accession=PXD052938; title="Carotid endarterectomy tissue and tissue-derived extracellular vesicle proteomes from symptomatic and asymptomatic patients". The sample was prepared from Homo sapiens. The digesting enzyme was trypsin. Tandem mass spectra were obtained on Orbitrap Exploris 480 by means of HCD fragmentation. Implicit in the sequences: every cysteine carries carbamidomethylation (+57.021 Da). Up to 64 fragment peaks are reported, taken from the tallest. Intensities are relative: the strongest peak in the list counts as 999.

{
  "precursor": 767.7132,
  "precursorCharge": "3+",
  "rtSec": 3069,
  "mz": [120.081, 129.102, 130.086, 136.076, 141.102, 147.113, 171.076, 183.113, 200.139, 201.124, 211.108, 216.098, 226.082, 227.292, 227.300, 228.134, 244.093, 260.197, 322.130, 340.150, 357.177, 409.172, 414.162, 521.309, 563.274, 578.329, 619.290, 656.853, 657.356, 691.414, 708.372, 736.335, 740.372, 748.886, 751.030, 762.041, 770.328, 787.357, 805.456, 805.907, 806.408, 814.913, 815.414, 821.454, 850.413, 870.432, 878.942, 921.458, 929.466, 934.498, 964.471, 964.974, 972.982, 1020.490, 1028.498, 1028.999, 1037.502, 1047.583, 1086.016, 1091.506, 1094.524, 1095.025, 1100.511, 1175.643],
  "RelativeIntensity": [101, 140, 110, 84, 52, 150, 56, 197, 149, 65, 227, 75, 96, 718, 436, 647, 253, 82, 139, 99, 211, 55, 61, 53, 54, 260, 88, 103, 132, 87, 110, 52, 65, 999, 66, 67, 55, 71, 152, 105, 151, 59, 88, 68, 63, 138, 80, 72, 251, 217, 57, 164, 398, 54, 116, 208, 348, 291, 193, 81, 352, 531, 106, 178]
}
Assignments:
y1: 147.113
y2: 260.197
y4: 521.309
y5: 578.329
y6: 691.414
y7: 805.456
y8: 934.498
y9: 1047.583
y10: 1175.643
y11 2+: 656.853
y13 2+: 814.913
y14 2+: 878.942
y15 2+: 929.466
y16 2+: 972.982
y17 2+: 1037.502
y18 2+: 1094.524
b2: 228.134
b3: 357.177
b7: 787.357
y1-H2O: 129.102
y1-NH3: 130.086
y12-H2O 2+: 748.886
y13-H2O 2+: 805.907
y14-NH3 2+: 870.432
y16-NH3 2+: 964.471
y17-H2O 2+: 1028.498
y17-NH3 2+: 1028.999
y18-NH3 2+: 1086.016
b2-NH3: 211.108
b3-NH3: 340.150
b7-NH3: 770.328
a2: 200.139
precursor-NH3 3+: 762.041
internal NE-CO: 216.098
internal NE-H2O: 226.082
internal NE: 244.093
imm. F: 120.081
y11 2+ 13C: 657.356
y13-H2O 2+ 13C: 806.408
y13 2+ 13C: 815.414
y18 2+ 13C: 1095.025
Proposed sequence: INESTQNW(ox)HQLENIGNFIK [strong]
Theoretical neutral mass: 2300.1186 Da
Precursor error: -0.3 ppm
Explained intensity: 74%
Bond coverage: 17 of 18
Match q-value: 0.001
Order not fixed by the main ion series: N16-F17